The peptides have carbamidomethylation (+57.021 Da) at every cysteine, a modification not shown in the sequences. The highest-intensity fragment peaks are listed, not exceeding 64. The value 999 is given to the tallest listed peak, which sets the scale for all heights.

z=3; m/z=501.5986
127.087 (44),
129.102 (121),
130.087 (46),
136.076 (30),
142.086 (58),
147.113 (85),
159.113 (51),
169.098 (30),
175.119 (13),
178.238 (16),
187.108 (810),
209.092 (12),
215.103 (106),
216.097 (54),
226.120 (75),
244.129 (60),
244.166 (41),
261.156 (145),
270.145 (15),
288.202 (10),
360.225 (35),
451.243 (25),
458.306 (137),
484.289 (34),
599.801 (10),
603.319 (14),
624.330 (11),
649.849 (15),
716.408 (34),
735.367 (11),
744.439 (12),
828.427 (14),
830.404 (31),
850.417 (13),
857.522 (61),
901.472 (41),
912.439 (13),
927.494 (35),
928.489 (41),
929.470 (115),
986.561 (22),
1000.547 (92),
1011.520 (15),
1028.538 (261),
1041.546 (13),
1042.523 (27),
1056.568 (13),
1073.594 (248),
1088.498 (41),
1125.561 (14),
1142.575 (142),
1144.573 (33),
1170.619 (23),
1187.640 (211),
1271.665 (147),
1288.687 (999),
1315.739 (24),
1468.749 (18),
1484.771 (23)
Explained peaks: 147.113 (y1 +K); 261.156 (y2 +N); 360.225 (y3 +V); 744.439 (y6 +REV); 857.522 (y7 +L); 986.561 (y8 +E); 1073.594 (y9 +S); 1187.640 (y10 +N); 1288.687 (y11 +T); 215.103 (b2 +DV); 129.102 (y1-H2O); 130.087 (y1-NH3); 244.129 (y2-NH3); 1056.568 (y9-NH3); 1170.619 (y10-NH3); 1271.665 (y11-NH3); 1125.561 (b10-H2O); 187.108 (a2); 216.097 (int TN); 484.289 (int REVV)
Candidate peptides:
1. DVTNSELREVVNK - 99%
Matched intensity: 66%
Residues the ladder does not order: D1-V2, R8-V10

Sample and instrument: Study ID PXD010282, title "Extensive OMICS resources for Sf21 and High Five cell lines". Species in the dataset: Spodoptera frugiperda and Trichoplusia ni. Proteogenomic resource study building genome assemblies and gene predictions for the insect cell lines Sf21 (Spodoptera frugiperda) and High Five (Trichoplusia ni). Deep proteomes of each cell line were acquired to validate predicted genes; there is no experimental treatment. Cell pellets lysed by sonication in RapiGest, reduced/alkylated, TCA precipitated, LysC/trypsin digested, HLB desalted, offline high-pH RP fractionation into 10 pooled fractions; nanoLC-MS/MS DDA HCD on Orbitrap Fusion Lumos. Conditions of this sample: strain: High Five; material: cells; extract: tryptic peptides, high pH reversed-phase prefractionated; method: MaxQuant Andromeda peak list, HCD FTMS. Proteolytic enzyme: trypsin. Processing: isotope clusters collapsed and converted to charge 1; other peaks left as measured.